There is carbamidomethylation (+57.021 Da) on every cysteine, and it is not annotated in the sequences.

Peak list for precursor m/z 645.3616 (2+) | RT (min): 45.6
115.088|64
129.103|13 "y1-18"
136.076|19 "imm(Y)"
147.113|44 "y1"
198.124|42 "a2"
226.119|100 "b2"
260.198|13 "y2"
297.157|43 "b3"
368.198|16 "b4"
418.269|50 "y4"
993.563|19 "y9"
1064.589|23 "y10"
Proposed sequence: PQAAYELVSALK
Certainty: 0.99
Mods: none
Formula: C59H96N14O18
Calculated mass: 1288.7027 Da
Precursor mass error: +4.6 ppm
Matched intensity: 86%
Cleavages seen: 6 of 11
Protein's organism: Bacillus subtilis

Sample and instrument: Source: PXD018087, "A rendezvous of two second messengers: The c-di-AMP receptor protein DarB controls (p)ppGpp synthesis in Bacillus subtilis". Sampled organism(s): Bacillus subtilis subsp. subtilis str. 168. Experimental condition: strain: 168; material: affinity pull-down eluate; extract: SDS-PAGE gel band, in-gel trypsin digest. Protease for the digest: trypsin. How were the ions fragmented? By HCD.